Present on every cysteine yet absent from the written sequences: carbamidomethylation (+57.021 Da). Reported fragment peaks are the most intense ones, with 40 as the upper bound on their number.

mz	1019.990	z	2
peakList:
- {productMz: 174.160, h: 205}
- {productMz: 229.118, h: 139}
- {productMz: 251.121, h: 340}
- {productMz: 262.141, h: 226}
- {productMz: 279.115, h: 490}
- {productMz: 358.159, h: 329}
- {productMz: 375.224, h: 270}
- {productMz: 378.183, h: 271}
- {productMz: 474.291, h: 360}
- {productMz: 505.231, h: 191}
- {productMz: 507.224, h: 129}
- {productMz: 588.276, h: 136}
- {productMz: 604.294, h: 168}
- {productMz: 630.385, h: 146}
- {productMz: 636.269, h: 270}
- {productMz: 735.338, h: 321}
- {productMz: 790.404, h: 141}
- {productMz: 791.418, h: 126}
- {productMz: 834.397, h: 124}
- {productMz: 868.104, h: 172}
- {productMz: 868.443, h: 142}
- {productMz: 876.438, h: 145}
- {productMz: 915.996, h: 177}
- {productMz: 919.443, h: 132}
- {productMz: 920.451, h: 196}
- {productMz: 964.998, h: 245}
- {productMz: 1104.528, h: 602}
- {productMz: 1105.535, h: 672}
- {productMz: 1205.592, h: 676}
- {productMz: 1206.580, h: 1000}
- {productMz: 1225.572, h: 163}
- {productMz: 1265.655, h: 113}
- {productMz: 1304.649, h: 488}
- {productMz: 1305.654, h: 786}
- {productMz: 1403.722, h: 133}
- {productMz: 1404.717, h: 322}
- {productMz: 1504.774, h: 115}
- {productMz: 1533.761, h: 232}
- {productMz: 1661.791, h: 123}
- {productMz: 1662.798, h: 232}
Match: MFVEEVVTGQECGVVLDK [0.99]
Mods: only the fixed ones
Bond coverage: 13 of 17
Neutral mass: 2037.965 Da
Residues the ladder does not order: M1-F2, G9-Q10, G13-V14, D17-K18
Identified fragments: 229.12 -> int(VE); 251.12 -> a2; 262.14 -> y2; 279.12 -> b2; 358.16 -> int(VEE); 375.22 -> y3; 378.18 -> b3; 474.29 -> y4; 505.23 -> int(FVEE); 507.22 -> b4; 630.39 -> y6; 636.27 -> b5; 735.34 -> b6; 790.40 -> y7; 834.40 -> b7; 919.44 -> y8; 1104.53 -> y10; 1105.54 -> y10 iso1; 1205.59 -> y11; 1304.65 -> y12; 1403.72 -> y13; 1661.79 -> y15; 1662.80 -> y15 iso1

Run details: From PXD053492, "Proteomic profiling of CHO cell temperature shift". Sample source (organism): Cricetulus griseus. Protein digestion was performed with trypsin. Spectra from Orbitrap Eclipse, fragmentation method HCD.